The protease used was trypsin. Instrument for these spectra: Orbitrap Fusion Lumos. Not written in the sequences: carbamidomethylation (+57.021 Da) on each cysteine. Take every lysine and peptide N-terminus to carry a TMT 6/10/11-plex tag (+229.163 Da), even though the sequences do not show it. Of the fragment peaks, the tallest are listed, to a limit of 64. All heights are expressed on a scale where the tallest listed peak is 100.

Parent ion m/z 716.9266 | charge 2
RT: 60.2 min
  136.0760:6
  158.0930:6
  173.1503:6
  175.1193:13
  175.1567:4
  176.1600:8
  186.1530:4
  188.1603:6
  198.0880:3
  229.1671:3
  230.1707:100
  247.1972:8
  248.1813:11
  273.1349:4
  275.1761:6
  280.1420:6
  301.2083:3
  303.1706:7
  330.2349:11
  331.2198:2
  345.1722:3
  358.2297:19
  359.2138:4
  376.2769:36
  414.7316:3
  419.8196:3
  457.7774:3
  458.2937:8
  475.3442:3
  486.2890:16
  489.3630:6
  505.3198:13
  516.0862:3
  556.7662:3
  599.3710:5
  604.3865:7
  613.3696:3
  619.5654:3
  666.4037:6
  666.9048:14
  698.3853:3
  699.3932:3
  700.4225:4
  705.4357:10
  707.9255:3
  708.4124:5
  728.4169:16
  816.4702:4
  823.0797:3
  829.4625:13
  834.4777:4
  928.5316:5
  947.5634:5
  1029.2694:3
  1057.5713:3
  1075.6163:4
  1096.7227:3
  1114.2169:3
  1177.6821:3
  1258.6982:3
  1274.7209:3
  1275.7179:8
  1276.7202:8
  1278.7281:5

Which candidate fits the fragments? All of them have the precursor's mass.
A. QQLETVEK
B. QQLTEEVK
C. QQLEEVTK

A

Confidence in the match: confident, 99%
Explained peaks:
| m/z | ion |
|---|---|
| 230.1707 | intact tag |
| 376.2769 | y1 |
| 358.2297 | b1 |
| 486.2890 | b2 |
| 728.4169 | b4 |
| 505.3198 | y2 |
| 829.4625 | b5 |
| 330.2349 | a1 |
| 705.4357 | y4 |
| 458.2937 | a2 |
| 604.3865 | y3 |
| 599.3710 | b3 |
| 928.5316 | b6 |
| 708.4124 | precursor-NH3^2+ |
| 947.5634 | y6 |
| 700.4225 | a4 |
| 816.4702 | y5-H2O |
| 1075.6163 | y7 |
| 834.4777 | y5 |
| 707.9255 | precursor-H2O^2+ |
| 1057.5713 | b7 |